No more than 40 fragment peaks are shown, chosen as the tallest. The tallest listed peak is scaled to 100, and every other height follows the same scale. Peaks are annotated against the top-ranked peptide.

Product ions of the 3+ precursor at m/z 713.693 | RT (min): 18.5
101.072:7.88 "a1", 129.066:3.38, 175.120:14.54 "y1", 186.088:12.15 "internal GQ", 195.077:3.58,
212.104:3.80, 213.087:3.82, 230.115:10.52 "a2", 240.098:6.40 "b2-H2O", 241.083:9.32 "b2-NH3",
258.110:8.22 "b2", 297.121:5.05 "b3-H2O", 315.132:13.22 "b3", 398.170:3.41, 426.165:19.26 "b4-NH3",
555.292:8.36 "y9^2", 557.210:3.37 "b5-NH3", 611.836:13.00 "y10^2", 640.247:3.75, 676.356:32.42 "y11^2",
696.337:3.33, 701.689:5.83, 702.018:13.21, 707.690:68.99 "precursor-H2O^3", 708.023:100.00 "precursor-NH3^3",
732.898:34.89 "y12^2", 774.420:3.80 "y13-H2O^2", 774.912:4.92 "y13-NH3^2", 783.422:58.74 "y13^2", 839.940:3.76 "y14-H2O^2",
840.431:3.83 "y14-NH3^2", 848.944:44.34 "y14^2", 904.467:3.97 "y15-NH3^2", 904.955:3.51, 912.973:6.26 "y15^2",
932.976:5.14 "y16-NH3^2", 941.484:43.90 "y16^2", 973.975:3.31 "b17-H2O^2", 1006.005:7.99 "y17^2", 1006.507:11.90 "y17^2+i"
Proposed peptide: QEGQMTIEITGEREAYKR 99%
PTMs: none | Intensity explained: 92% | Bonds covered: 10 of 17 | Source protein: (Fe-S)-binding protein (C3Y92_10680, A0A4V0YQV9) | Measured neutral mass: 2138.057 Da

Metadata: Conditions of this sample: material: cells; genotype: wild type; treatment: electron donor: ethanol; dose: 20 mM; medium: sulfate basal medium with cobalt and vitamin B12; time: mid-exponential phase. Peptides were generated by digestion with trypsin. Measured on Orbitrap Exploris 480 (HCD).